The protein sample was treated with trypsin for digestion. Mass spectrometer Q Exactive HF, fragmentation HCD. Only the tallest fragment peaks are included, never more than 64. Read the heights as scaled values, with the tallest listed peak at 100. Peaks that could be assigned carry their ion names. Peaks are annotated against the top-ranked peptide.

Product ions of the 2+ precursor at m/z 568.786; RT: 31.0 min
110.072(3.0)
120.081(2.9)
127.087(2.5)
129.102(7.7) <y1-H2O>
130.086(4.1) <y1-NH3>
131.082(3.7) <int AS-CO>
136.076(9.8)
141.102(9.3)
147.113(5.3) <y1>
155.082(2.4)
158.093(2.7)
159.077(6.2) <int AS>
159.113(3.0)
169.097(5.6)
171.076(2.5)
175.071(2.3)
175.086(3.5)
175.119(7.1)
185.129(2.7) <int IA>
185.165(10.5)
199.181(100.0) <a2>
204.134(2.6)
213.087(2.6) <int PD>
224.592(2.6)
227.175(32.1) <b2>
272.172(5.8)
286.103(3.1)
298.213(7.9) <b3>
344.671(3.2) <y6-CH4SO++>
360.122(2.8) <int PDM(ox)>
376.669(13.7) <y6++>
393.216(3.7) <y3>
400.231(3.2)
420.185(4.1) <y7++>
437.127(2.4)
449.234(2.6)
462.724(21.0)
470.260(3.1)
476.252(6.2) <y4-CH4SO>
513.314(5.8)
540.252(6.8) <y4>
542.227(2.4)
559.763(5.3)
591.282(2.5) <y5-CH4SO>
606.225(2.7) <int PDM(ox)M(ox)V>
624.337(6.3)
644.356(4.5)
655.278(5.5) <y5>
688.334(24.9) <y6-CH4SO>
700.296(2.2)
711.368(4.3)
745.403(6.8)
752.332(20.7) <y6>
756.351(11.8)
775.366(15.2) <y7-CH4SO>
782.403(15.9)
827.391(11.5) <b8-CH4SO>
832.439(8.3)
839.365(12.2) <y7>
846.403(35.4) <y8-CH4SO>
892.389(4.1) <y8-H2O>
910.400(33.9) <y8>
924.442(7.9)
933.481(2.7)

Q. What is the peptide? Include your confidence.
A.
* LIASPDM(ox)M(ox)VK (firm)

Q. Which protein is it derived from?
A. Large ribosomal subunit protein uL1c (RPL1, Q9LY66, Arabidopsis thaliana), residues 222 to 231; it is shared, with other genes numbering 3.